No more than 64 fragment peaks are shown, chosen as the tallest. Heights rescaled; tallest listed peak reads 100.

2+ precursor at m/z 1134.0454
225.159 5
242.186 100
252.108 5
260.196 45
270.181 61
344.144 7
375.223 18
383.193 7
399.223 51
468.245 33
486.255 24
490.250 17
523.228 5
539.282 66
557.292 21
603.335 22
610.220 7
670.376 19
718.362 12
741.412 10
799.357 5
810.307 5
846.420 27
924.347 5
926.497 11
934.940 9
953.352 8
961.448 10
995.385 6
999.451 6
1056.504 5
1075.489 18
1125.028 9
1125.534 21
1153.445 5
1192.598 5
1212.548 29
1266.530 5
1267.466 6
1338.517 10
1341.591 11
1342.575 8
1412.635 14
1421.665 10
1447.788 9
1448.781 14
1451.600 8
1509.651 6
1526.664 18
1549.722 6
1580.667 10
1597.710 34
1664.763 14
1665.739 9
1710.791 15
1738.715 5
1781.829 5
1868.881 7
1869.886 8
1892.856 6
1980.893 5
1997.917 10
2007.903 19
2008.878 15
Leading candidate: [Carbamidomethyl]-VLESAIANAEHNDGADIDDLK (fair)
Neutral mass: 2266.076 Da
Fragment assignments: a2 at 242.186, b5-H2O at 539.282, b2 at 270.181, b3 at 399.223, y2 at 260.196, y15 at 1597.710, b4-H2O at 468.245, y11 at 1212.548, y8 at 846.420, b4 at 486.255, y5 at 603.335, b5 at 557.292, p-NH3 2+ at 1125.534, b19 at 2007.903, b6 at 670.376, y3 at 375.223, y10 at 1075.489, y14 at 1526.664, y4 at 490.250, y16 at 1710.791, b16 at 1664.763, y13 at 1412.635, y6 at 718.362, y12 at 1341.591, b9 at 926.497, b7 at 741.412, y19 at 1997.917, y9 at 961.448, b13 at 1421.665, y18 2+ at 934.940, p-H2O 2+ at 1125.028, int. DID at 344.144, b15 at 1549.722, b18 at 1892.856, y19 2+ at 999.451, y14-NH3 at 1509.651, y15 2+ at 799.357, y17 at 1781.829, b11 at 1192.598, int. HN at 252.108, y19-NH3 at 1980.893

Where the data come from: Sample details: method: data-dependent acquisition. For digestion, trypsin was used. Method used for fragmentation: HCD.